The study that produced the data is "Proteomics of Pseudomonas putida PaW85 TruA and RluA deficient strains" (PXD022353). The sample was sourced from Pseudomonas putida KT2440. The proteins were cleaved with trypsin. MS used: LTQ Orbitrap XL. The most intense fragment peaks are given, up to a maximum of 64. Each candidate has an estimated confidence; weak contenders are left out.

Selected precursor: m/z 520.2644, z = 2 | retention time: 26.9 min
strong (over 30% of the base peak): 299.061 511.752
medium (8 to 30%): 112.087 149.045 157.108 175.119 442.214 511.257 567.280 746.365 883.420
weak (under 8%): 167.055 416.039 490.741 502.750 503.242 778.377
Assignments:
  175.119 y(1) +R
  746.365 y(6)
  883.420 y(7) +H
  442.214 y(7)²⁺
  567.280 b(4)
  778.377 b(6) +PN
  157.108 y(1)-H2O
  511.257 precursor-H2O²⁺
  511.752 precursor-NH3²⁺
  112.087 imm(R-NH3)
Candidate sequences: {"RHC(+57.02)LPNSR": 0.99}
PTMs: carbamidomethylation on C3; Formula: C41H70N18O12S; Mass error: +0.1 ppm; Explained intensity: 80%; From protein: ATP-dependent Clp protease proteolytic subunit (clpP, Q88KJ0); Residues the ladder does not order: C3-L4, P5-N6